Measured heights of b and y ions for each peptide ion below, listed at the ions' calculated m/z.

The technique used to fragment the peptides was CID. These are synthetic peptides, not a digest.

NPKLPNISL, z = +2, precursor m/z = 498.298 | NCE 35
[212.103, 2] b2; [219.134, 39] y2; [227.145, 1] b4 2+;
[275.671, 1] b5 2+; [332.218, 3] y3; [332.692, 2] b6 2+;
[340.198, 5] b3; [389.235, 24] b7 2+; [432.751, 100] b8 2+;
[441.276, 15] y8 2+; [446.261, 1] y4; [453.282, 16] b4;
[543.314, 20] y5; [550.335, 2] b5; [656.398, 9] y6;
[664.378, 12] b6; [777.462, 64] b7; [784.493, 6] y7;
[864.494, 7] b8; [881.545, 1] y8

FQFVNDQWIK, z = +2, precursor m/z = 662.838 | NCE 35
[260.197, 2] y2; [276.134, 30] b2; [345.184, 1] y5 2+;
[402.206, 1] y6 2+; [423.203, 15] b3; [446.276, 6] y3;
[451.740, 1] y7 2+; [522.271, 6] b4; [525.274, 2] y8 2+;
[574.335, 9] y4; [589.304, 4] y9 2+; [636.314, 4] b5;
[689.362, 7] y5; [751.341, 6] b6; [803.405, 31] y6;
[879.400, 3] b7; [902.473, 30] y7; [1049.542, 100] y8;
[1065.479, 3] b8; [1177.600, 1] y9; [1178.563, 9] b9

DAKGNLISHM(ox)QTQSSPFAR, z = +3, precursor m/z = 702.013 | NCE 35
[197.116, 1] y3 2+; [245.642, 1] y4 2+; [246.156, 1] y2;
[300.161, 1] b6 2+; [315.166, 2] b3; [372.188, 3] b4;
[393.224, 1] y3; [400.219, 1] b8 2+; [447.227, 1] y8 2+;
[468.749, 7] b9 2+; [486.231, 3] b5; [490.277, 16] y4;
[511.257, 2] y9 2+; [542.266, 8] b10 2+; [577.309, 14] y5;
[584.774, 5] y10 2+; [599.315, 9] b6; [606.296, 10] b11 2+;
[653.304, 15] y11 2+; [656.819, 9] b12 2+; [664.341, 100] y6;
[712.399, 9] b7; [720.849, 8] b13 2+; [753.362, 21] y13 2+;
[764.365, 4] b14 2+; [792.400, 18] y7; [799.431, 5] b8;
[807.881, 5] b15 2+; [809.904, 10] y14 2+; [856.407, 1] b16 2+;
[866.925, 12] y15 2+; [893.448, 17] y8; [895.436, 80] y16 2+;
[929.941, 1] b17 2+; [936.490, 9] b9; [959.484, 6] y17 2+;
[965.460, 2] b18 2+; [1021.506, 11] y9; [1083.525, 1] b10;
[1168.542, 9] y10; [1211.584, 1] b11; [1305.600, 1] y11;
[1312.631, 1] b12; [1392.632, 2] y12; [1505.717, 1] y13;
[1618.801, 1] y14

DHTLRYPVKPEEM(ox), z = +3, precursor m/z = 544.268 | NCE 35
[166.053, 3] y1; [234.116, 1] b4 2+; [253.093, 24] b2;
[295.096, 2] y2; [312.167, 3] b5 2+; [325.147, 1] y5 2+;
[354.141, 2] b3; [374.681, 1] y6 2+; [393.698, 7] b6 2+;
[423.207, 4] y7 2+; [424.138, 2] y3; [442.225, 2] b7 2+;
[467.225, 1] b4; [491.759, 4] b8 2+; [504.739, 6] y8 2+;
[521.191, 8] y4; [582.790, 2] y9 2+; [604.333, 1] b10 2+;
[623.326, 3] b5; [639.332, 24] y10 2+; [649.286, 6] y5;
[668.854, 2] b11 2+; [689.855, 100] y11 2+; [733.375, 15] b12 2+;
[748.355, 2] y6; [758.385, 1] y12 2+; [786.389, 3] b6;
[845.407, 6] y7; [883.442, 1] b7; [982.510, 2] b8;
[1008.471, 2] y8; [1110.605, 1] b9; [1164.572, 1] y9

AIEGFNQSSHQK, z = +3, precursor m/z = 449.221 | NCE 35
[147.113, 1] y1; [185.128, 13] b2; [275.171, 1] y2;
[293.651, 1] y5 2+; [314.171, 2] b3; [357.680, 1] y6 2+;
[371.193, 1] b4; [412.230, 1] y3; [414.702, 1] y7 2+;
[488.236, 1] y8 2+; [499.262, 1] y4; [516.747, 25] y9 2+;
[518.261, 1] b5; [581.268, 100] y10 2+; [586.294, 1] y5;
[600.276, 1] b11 2+; [632.304, 1] b6; [637.810, 2] y11 2+;
[714.353, 1] y6; [760.362, 1] b7; [828.396, 1] y7;
[847.394, 1] b8; [1071.485, 1] b10

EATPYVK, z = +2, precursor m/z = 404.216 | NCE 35
[147.113, 45] y1; [201.087, 18] b2; [246.181, 32] y2;
[253.652, 14] y4 2+; [302.135, 8] b3; [304.176, 32] y5 2+;
[339.695, 6] y6 2+; [399.187, 1] b4; [409.245, 6] y3;
[506.297, 100] y4; [562.251, 50] b5; [607.345, 20] y5;
[661.319, 14] b6; [678.382, 14] y6

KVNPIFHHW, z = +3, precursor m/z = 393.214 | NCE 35
[205.097, 13] y1; [220.137, 2] b4 2+; [228.171, 2] b2;
[240.111, 3] y3 2+; [276.679, 11] b5 2+; [313.645, 13] y4 2+;
[342.156, 32] y2; [342.214, 32] b3; [350.213, 2] b6 2+;
[418.714, 12] y6 2+; [418.742, 12] b7 2+; [439.266, 47] b4;
[475.735, 15] y7 2+; [479.215, 29] y3; [487.272, 30] b8 2+;
[525.269, 25] y8 2+; [552.350, 12] b5; [626.283, 100] y4;
[699.419, 1] b6; [739.367, 1] y5; [836.420, 4] y6;
[836.478, 4] b7

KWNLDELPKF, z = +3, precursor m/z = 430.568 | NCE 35
[158.094, 1] b2 2+; [166.086, 15] y1; [196.121, 5] y3 2+;
[215.116, 1] b3 2+; [252.663, 3] y4 2+; [271.658, 2] b4 2+;
[294.181, 2] y2; [315.182, 6] b2; [317.184, 4] y5 2+;
[329.171, 28] b5 2+; [374.697, 7] y6 2+; [391.234, 100] y3;
[393.693, 18] b6 2+; [450.235, 49] b7 2+; [488.261, 8] y8 2+;
[498.761, 4] b8 2+; [504.318, 13] y4; [542.309, 8] b4;
[562.809, 27] b9 2+; [581.301, 1] y9 2+; [633.361, 23] y5;
[657.336, 6] b5; [748.388, 3] y6; [786.378, 20] b6;
[899.462, 2] b7

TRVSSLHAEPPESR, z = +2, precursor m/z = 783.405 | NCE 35
[258.156, 1] b2; [262.151, 16] y2; [357.224, 1] b3;
[391.194, 1] y3; [391.219, 1] b7 2+; [393.193, 1] y7 2+;
[444.257, 1] b4; [461.723, 1] y8 2+; [488.246, 2] y4;
[491.259, 1] b9 2+; [531.289, 1] b5; [539.786, 1] b10 2+;
[561.781, 1] y10 2+; [585.299, 100] y5; [588.312, 1] b11 2+;
[644.373, 3] b6; [652.833, 1] b12 2+; [654.831, 2] y12 2+;
[696.349, 3] b13 2+; [714.342, 3] y6; [732.881, 1] y13 2+;
[785.379, 1] y7; [852.469, 7] b8; [922.438, 6] y8;
[981.511, 94] b9; [1035.522, 2] y9; [1078.564, 1] b10;
[1122.554, 1] y10; [1209.586, 2] y11; [1304.659, 23] b12;
[1308.654, 5] y12; [1391.691, 1] b13